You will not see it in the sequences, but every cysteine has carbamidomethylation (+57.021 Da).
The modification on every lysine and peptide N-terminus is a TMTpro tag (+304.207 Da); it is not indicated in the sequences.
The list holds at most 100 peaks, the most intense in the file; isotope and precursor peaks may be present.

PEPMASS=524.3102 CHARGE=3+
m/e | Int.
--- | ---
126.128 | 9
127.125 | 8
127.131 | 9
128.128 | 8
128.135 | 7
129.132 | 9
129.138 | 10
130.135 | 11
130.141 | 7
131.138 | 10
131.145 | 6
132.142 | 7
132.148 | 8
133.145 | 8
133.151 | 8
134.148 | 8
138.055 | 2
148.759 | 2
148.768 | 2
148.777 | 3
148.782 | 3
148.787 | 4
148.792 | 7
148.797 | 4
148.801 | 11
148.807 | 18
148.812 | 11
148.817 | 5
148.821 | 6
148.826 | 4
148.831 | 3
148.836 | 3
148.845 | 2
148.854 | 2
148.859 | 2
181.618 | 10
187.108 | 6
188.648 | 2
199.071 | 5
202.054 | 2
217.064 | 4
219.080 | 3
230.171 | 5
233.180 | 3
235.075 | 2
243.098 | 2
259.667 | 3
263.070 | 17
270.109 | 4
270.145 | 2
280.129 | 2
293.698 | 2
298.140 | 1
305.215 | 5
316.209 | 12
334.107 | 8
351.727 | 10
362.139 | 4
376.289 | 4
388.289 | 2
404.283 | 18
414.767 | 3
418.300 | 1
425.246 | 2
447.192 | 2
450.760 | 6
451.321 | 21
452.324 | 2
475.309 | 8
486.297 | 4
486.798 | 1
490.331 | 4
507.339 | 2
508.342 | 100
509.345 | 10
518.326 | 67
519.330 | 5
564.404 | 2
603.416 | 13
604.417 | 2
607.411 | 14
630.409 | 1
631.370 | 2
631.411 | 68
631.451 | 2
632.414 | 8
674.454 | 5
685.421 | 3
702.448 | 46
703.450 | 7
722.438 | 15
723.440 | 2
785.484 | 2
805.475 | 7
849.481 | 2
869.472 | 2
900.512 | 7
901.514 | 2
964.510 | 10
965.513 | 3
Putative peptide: VNLAM(+15.99)DVGK, probability 99%
Mods: oxidation on M5 | Formula: C56[13C]14H121N13[15N]4O20S | Calculated mass: 1569.9046 Da | Precursor mass error: +2.7 ppm | Intensity explained: 75% | Protein's organism: Mus musculus | Precursor neutral mass: 1569.909 Da
Annotated peaks: 508.34 (y2); 631.41 (b3); 518.33 (b2); 702.45 (b4); 451.32 (y1); 404.28 (b1); 263.07 (int(M(+15.99)D)); 722.44 (y4); 607.41 (y3); 603.42 (a3); 130.14 (tag reporter); 964.51 (b6); 509.35 (y2 M+1); 129.14 (tag reporter); 131.14 (tag reporter); 129.13 (tag reporter); 127.13 (tag reporter); 126.13 (tag reporter); 134.15 (tag reporter); 128.13 (tag reporter); 132.15 (tag reporter); 632.41 (b3 M+1); 127.13 (tag reporter); 133.15 (tag reporter); 334.11 (int(AM(+15.99)D)); 133.15 (tag reporter); 130.14 (tag reporter); 132.14 (tag reporter); 128.14 (tag reporter); 805.48 (y5-CH4SO); 703.45 (b4 M+1); 900.51 (b6-CH4SO); 131.15 (tag reporter); 519.33 (b2 M+1); 674.45 (a4); 305.22 (whole tag); 362.14 (int(M(+15.99)DV)); 490.33 (a2); 376.29 (a1); 685.42 (b4-NH3); 219.08 (int(AM(+15.99))); 965.51 (b6 M+1); 604.42 (a3 M+1); 849.48 (b5); 869.47 (y5); 785.48 (b5-CH4SO); 447.19 (int(LAM(+15.99)D)); 723.44 (y4 M+1); 452.32 (y1 M+1); 901.51 (b6-CH4SO M+1); 235.08 (int(M(+15.99)D-CO))

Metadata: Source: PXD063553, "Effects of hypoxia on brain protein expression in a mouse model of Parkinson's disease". This sample is of Mus musculus origin. Recorded for this sample: strain: C57BL/6J; material: substantia nigra; extract: phosphopeptide enrichment (Fe-NTA); method: TMTpro multiplex, Orbitrap LC-MS/MS; mixed conditions: alpha-synuclein monomer or preformed fibril injection, normoxia (21% oxygen) or hypoxia (11% oxygen). For digestion, trypsin was used. Frag. method: HCD.